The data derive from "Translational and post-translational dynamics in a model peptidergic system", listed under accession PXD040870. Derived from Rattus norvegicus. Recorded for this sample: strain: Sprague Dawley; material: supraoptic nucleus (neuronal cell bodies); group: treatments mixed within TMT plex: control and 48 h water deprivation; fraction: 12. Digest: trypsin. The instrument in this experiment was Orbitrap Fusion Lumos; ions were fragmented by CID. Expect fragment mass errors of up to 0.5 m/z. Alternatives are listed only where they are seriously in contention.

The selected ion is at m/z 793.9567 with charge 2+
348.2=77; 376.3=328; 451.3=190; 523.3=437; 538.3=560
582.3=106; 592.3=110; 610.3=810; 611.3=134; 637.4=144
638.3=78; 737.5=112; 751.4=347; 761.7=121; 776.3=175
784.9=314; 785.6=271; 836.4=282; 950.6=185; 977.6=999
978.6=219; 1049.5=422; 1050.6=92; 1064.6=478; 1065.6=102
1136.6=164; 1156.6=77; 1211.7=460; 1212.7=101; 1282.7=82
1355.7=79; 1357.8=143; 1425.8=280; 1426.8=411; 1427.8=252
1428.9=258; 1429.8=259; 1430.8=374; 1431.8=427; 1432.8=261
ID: [+304.2071]-AFSPENVSK[+304.2071] (0.99)
Theoretical neutral mass: 1585.8961 Da | Precursor mass error: +1.7 ppm | Explained intensity: 67% | Backbone bonds with an ion: 7 of 8 | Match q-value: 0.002 | Source protein: Pituitary adenylate cyclase-activating polypeptide type I receptor (Adcyap1r1, P32215) | Protein positions: 425-433 | Organism: Rattus norvegicus | Observed mass: 1585.899 Da | Specificity: one end was not made by the enzyme | Residues the ladder does not order: P4-E5
Labelled peaks: {"348.2": "a1", "376.3": "b1", "451.3": "y1", "523.3": "b2", "538.3": "y2", "582.3": "a3", "592.3": "b3-H2O", "610.3": "b3", "611.3": "b3 isotope", "637.4": "y3", "638.3": "y3 isotope", "751.4": "y4", "784.9": "parent-H2O++", "836.4": "b5", "950.6": "b6", "977.6": "y6", "978.6": "y6 isotope", "1049.5": "b7", "1050.6": "b7 isotope", "1064.6": "y7", "1065.6": "y7 isotope", "1136.6": "b8", "1211.7": "y8", "1212.7": "y8 isotope"}